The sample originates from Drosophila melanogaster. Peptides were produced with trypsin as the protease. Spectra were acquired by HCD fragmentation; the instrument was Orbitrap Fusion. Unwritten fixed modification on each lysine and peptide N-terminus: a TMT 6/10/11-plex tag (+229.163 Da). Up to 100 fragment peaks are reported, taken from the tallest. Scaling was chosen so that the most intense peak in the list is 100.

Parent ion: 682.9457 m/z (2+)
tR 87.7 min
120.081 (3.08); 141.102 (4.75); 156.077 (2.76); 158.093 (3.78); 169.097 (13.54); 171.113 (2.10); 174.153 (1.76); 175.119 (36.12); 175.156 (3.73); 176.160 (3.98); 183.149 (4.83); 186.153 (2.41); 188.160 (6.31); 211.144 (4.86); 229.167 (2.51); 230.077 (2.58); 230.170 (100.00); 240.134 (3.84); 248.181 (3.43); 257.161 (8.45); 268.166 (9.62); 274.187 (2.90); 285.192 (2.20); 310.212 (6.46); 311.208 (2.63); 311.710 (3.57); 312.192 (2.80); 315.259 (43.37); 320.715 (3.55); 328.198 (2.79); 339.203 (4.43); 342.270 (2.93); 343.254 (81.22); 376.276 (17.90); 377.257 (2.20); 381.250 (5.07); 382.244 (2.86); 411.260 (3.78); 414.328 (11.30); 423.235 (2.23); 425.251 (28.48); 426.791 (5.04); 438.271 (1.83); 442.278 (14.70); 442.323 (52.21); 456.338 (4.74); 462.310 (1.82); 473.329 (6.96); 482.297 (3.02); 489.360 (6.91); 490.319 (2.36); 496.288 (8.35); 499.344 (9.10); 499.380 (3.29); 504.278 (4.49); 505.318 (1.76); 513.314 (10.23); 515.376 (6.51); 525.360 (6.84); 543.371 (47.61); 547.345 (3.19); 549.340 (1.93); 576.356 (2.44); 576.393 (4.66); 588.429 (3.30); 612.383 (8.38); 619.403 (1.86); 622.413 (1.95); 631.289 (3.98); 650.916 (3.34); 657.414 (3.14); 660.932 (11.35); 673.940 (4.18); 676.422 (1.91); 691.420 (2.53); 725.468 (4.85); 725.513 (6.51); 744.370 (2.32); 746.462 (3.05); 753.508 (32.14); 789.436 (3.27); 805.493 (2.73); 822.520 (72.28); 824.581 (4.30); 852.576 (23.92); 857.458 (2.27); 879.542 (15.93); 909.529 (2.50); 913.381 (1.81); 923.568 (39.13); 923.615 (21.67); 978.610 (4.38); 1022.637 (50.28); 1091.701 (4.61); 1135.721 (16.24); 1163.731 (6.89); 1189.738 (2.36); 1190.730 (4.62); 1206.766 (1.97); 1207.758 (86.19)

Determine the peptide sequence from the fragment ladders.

The precursor appears at m/z 682.9457 with charge 2+; its neutral mass is 1363.877 Da.

Reading the y ions from the C-terminus, with water plus a proton (19.018) as the start:
y1 175.119: +156.101 = R
y2 274.187: +99.068 = V
y4 442.278: +168.091 = maybe A + P; order not shown
y5 513.314: +71.036 = A
y6 612.383: +99.069 = V
y7 725.468: +113.085 = L/I
y8 822.520: +97.052 = P
y9 923.568: +101.048 = T
y10 1022.637: +99.069 = V
Interval from the last y ion to the full peptide (MH+): 342.25 = L/I with the terminal +229.16

Take a proton (1.007) as the start and read the b series from the N-terminus:
b1 343.254: +342.247 = L/I with the terminal +229.16
b2 442.323: +99.069 = V
b3 543.371: +101.048 = T
b5 753.508: +210.137 = maybe L/I + P; order not shown
b6 852.576: +99.068 = V
b7 923.615: +71.039 = A
b9 1091.701: +168.086 = maybe A + P; order not shown
Delta (MH+ - H2O - last b): 255.17 = maybe R + V; order not shown

The steps fix LVTPLVA{168.086}VR, where a mass stands for residues that they leave open. Each L may be isoleucine.

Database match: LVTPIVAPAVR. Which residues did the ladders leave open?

Gap 168.086 -> PA (168.090)
Total: 1363.875 Da calculated, 1363.877 Da from the precursor.

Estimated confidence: very strong, 99%
Peak assignments: 141.102 -> internal-AP-CO, 158.093 -> y1-NH3, 169.097 -> internal-AP, 171.113 -> internal-VA, 175.119 -> y1, 183.149 -> internal-PI-CO, 211.144 -> internal-PI, 230.170 -> cleaved tag, 240.134 -> internal-APA, 257.161 -> y5 2+, 268.166 -> internal-VAP, 274.187 -> y2, 310.212 -> internal-PIV, 312.192 -> internal-TPI, 315.259 -> a1, 328.198 -> y3-NH3, 339.203 -> internal-VAPA, 343.254 -> b1, 381.250 -> internal-PIVA, 411.260 -> internal-VTPI, 414.328 -> a2, 425.251 -> y4-NH3, 442.278 -> y4, 442.323 -> b2, 496.288 -> y5-NH3, 513.314 -> y5, 515.376 -> a3, 525.360 -> b3-H2O, 543.371 -> b3, 549.340 -> internal-PIVAPA, 612.383 -> y6, 622.413 -> b4-H2O, 673.940 -> precursor-H2O 2+, 725.468 -> y7, 725.513 -> a5, 753.508 -> b5, 805.493 -> y8-NH3, 822.520 -> y8, 824.581 -> a6, 852.576 -> b6, 923.568 -> y9, 923.615 -> b7, 1022.637 -> y10, 1091.701 -> b9